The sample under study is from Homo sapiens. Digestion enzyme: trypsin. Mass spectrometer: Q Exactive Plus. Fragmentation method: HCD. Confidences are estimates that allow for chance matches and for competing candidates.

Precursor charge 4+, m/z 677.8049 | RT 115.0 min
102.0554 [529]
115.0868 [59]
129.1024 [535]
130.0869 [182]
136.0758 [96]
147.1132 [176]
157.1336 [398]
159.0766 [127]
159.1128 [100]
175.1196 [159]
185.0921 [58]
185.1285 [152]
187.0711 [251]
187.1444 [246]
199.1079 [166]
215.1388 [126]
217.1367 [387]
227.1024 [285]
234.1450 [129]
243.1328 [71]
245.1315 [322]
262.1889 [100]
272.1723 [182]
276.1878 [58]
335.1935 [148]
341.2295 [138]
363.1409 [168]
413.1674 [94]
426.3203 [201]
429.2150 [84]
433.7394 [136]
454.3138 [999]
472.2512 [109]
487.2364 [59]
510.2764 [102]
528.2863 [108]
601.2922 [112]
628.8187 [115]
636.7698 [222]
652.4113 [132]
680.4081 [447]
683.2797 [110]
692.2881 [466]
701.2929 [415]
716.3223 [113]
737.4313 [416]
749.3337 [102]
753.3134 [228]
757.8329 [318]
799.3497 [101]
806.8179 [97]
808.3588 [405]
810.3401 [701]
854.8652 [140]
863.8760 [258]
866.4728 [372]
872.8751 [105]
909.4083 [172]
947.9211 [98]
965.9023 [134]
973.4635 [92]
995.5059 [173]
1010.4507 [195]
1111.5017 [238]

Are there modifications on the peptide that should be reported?
Affirmative: phosphorylation on S13.

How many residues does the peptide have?
Peptide length = 23 residues.

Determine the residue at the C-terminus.
Lysine, i.e. K.

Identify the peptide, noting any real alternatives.
ARLLPEGEETLES(+79.97)DDEKDEHTSK
Probability correct: 99%
Could also be: none in contention

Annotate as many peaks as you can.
{"147.1132": "y(1)", "234.1450": "y(2)", "335.1935": "y(3)", "472.2512": "y(4)", "601.2922": "y(5)", "716.3223": "y(6)", "973.4635": "y(8)", "487.2364": "y(8)++", "806.8179": "y(13)++", "341.2295": "b(3)", "454.3138": "b(4)", "276.1878": "b(5)++", "680.4081": "b(6)", "737.4313": "b(7)", "866.4728": "b(8)", "433.7394": "b(8)++", "995.5059": "b(9)", "129.1024": "y(1)-H2O", "130.0869": "y(1)-NH3", "636.7698": "y(11)-H3PO4++", "701.2929": "y(12)-H3PO4++", "757.8329": "y(13)-H3PO4++", "808.3588": "y(14)-H3PO4++", "872.8751": "y(15)-H3PO4++", "965.9023": "y(17)-H3PO4++", "426.3203": "a(4)", "652.4113": "a(6)", "159.0766": "int(EG-CO)", "187.0711": "int(EG)", "187.1444": "int(TL-CO)", "199.1079": "int(PE-CO)", "215.1388": "int(TL)", "227.1024": "int(PE)", "243.1328": "int(LE)", "413.1674": "int(PEGE)", "102.0554": "immonium E"}

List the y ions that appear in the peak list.
y1, y2, y3, y4, y5, y6, y8 and y13.